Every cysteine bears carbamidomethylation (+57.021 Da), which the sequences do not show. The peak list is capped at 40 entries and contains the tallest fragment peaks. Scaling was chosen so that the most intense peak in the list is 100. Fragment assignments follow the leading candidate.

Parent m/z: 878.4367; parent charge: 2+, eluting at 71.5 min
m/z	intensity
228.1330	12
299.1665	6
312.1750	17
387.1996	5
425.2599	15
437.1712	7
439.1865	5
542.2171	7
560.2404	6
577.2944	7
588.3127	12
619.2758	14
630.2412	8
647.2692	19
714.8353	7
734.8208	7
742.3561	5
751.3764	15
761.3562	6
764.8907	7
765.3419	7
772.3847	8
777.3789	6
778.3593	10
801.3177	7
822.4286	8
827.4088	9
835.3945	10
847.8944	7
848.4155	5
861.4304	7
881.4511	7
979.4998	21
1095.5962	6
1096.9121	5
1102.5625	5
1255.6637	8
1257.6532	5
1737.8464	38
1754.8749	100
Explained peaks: 228.1330: b2, 312.1750: y2, 425.2599: y3, 647.2692: b6-NH3, 751.3764: y5, 777.3789: b7, 979.4998: y7, 1255.6637: y9
Proposed peptide: NLGTDYIDLYYLHR
Est. probability: 90%
Molecular formula: C81H118N20O24
Error: -2.2 ppm
Explained intensity: 24%
Cleavages seen: 6 of 13
Protein match: Predicted oxidoreductase (SAMN05444388_10565, A0A1M5NMP8)
Protein positions: 121-134
Species: Flavobacterium johnsoniae
Order not fixed by the main ion series: N1-L2, G3-D5, Y6-I7, D8-L9, H13-R14

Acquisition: Species of origin: Flavobacterium johnsoniae. Sample conditions: medium: CYE medium. Digestion was done with trypsin. These spectra were measured on timsTOF Pro.